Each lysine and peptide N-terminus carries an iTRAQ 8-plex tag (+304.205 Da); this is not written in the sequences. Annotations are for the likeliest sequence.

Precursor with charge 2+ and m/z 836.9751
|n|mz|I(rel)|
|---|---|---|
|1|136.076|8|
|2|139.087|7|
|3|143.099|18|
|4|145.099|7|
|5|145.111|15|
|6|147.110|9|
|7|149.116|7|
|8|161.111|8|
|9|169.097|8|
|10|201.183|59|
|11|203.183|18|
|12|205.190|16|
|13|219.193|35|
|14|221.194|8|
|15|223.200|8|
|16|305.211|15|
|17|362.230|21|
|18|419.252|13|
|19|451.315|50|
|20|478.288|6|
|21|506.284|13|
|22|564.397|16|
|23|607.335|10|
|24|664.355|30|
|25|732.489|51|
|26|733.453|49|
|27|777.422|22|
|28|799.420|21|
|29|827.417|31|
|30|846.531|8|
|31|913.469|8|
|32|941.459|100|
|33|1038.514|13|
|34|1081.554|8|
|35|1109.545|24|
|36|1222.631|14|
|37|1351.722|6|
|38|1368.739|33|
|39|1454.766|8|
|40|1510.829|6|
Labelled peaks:
| m/z | ion |
|---|---|
| 941.459 | b7 |
| 732.489 | y4 |
| 451.315 | y1 |
| 827.417 | b6 |
| 664.355 | b5 |
| 1109.545 | b9 |
| 799.420 | a6 |
| 362.230 | b1 |
| 564.397 | y2 |
| 305.211 | cleaved tag |
| 1222.631 | b10 |
| 506.284 | b3 |
| 419.252 | b2 |
| 1038.514 | b8 |
| 607.335 | b4 |
| 846.531 | y5 |
| 1081.554 | a9 |
| 913.469 | a7 |
| 136.076 | immonium Y |
| 169.097 | internal PA |
| 478.288 | a3 |
What it could be:
1) GGSTGYNPALK, 99%
PTMs: only the fixed ones
Share of listed intensity explained: 58%
Bond coverage: 10 of 10
Neutral mass: 1671.936 Da
Cleavage: one end was not made by the enzyme

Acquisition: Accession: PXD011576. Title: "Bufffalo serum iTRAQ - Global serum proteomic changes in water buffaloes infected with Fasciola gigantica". The sample material stems from Bos taurus. The sample: material: serum; extract: abundant protein depletion (ProteoMiner), tryptic peptides. Digestion protease: trypsin. Precursors were fragmented using HCD; instrument: LTQ Orbitrap.